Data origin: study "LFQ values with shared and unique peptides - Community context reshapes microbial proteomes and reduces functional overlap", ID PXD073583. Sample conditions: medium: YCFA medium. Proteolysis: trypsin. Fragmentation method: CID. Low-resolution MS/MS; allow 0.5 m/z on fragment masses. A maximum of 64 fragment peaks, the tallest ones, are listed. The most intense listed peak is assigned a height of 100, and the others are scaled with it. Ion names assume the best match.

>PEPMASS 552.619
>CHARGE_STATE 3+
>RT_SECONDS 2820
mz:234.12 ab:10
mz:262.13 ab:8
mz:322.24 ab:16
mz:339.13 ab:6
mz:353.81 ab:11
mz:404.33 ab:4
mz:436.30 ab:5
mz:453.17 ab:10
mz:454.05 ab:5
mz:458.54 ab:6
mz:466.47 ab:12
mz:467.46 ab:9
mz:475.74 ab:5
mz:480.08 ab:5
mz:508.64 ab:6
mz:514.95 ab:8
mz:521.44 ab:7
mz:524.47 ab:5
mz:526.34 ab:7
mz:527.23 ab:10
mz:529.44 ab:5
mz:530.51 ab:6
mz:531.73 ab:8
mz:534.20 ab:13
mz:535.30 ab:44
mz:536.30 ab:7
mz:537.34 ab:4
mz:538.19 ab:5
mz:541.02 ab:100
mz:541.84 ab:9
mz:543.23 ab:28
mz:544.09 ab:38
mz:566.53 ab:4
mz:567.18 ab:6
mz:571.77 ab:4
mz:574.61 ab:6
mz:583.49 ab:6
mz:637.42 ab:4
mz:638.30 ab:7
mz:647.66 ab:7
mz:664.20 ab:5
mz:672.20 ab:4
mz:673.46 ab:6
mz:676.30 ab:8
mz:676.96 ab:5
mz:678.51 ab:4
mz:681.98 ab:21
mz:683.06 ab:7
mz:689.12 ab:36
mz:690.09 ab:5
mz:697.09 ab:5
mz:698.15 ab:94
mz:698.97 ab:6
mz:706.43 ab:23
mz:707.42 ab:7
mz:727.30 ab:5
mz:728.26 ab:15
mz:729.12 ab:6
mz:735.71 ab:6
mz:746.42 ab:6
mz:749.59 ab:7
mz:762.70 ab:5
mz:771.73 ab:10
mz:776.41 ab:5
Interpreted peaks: 706.43 [y6]; 353.81 [y6²⁺]; 698.15 [y12²⁺]; 771.73 [y13²⁺]; 262.13 [b2]; 234.12 [a2]; 707.42 [y6+i]
Sequences that fit:
1) NFTKPFNTPIEYGK [98%]
Mods: none
Elemental formula: C78H114N18O22
Theoretical neutral mass: 1654.8355 Da
Explained intensity: 21%
Cleavages seen: 3 of 13
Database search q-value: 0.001
Measured neutral mass: 1654.835 Da